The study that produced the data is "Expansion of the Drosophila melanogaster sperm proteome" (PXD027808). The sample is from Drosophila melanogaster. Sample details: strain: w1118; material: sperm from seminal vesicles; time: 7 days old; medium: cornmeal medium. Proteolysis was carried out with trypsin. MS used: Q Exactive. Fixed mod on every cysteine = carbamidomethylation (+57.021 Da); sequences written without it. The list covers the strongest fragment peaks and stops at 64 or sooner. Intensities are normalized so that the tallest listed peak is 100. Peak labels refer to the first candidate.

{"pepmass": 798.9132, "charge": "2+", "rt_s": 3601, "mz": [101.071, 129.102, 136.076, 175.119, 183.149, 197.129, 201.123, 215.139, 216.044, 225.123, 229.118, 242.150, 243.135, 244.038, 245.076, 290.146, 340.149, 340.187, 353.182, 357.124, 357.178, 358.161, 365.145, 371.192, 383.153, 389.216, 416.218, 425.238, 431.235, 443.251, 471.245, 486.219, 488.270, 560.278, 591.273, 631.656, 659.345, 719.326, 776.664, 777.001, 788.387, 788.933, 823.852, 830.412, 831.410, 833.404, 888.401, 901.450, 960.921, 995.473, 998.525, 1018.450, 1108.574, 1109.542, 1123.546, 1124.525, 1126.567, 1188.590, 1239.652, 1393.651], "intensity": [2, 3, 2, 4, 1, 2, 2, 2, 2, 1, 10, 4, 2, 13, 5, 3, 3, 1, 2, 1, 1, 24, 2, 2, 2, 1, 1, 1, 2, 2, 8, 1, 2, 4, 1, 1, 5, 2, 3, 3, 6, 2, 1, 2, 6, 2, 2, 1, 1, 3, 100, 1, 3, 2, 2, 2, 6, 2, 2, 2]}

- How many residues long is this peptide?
  The peptide is 13 residues long.

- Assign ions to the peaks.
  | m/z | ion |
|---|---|
| 175.119 | y1 +R |
| 431.235 | y3 +QQ |
| 560.278 | y4 +E |
| 659.345 | y5 +V |
| 788.387 | y6 +E |
| 998.525 | y8 +PI |
| 229.118 | b2 +LD |
| 358.161 | b3 +E |
| 471.245 | b4 +L |
| 1108.574 | y9-18 |
| 340.149 | b3-18 |
| 201.123 | a2 |
| 443.251 | a4 |
| 215.139 | int EL-28 |
| 225.123 | int EL-18 |
| 242.150 | int LQ |
| 243.135 | int EL |
| 245.076 | int DE |
| 340.187 | int PIE |
| 353.182 | int ELQ-18 |
| 357.178 | int VEQ |
| 371.192 | int ELQ |
| 486.219 | int DELQ |
| 101.071 | imm. Q |

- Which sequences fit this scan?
  LDELQPIEVEQQR
Probability correct: 99%
Lower-ranked matches: none